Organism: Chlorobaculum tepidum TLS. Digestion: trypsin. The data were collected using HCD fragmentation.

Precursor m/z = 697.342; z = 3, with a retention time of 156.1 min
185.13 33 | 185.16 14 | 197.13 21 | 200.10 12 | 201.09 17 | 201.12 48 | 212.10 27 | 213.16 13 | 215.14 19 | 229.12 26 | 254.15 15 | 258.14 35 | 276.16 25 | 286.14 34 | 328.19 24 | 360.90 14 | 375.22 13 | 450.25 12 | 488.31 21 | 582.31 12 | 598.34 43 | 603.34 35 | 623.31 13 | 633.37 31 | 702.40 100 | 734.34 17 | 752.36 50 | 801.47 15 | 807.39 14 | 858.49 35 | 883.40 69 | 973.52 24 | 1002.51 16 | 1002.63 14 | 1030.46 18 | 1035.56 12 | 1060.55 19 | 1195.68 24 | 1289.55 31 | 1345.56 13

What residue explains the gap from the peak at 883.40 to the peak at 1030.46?
Gap of 147.06 observed, consistent with residue mass 147.07 for phenylalanine (F).

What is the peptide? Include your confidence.
DLGIHSEMFSDGVVDLVEK 0.99

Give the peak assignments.
* 276.16 = y(2)
* 375.22 = y(3)
* 488.31 = y(4)
* 603.34 = y(5)
* 702.40 = y(6)
* 801.47 = y(7)
* 858.49 = y(8)
* 973.52 = y(9)
* 1060.55 = y(10)
* 229.12 = b(2)
* 286.14 = b(3)
* 623.31 = b(6)
* 752.36 = b(7)
* 883.40 = b(8)
* 1030.46 = b(9)
* 1289.55 = b(12)
* 201.12 = a(2)
* 258.14 = a(3)
* 185.16 = int(LV-CO)
* 213.16 = int(LV)
* 328.19 = int(VDL)

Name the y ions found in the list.
y2, y3, y4, y5, y6, y7, y8, y9 and y10.

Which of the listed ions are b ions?
b2, b3, b6, b7, b8, b9 and b12.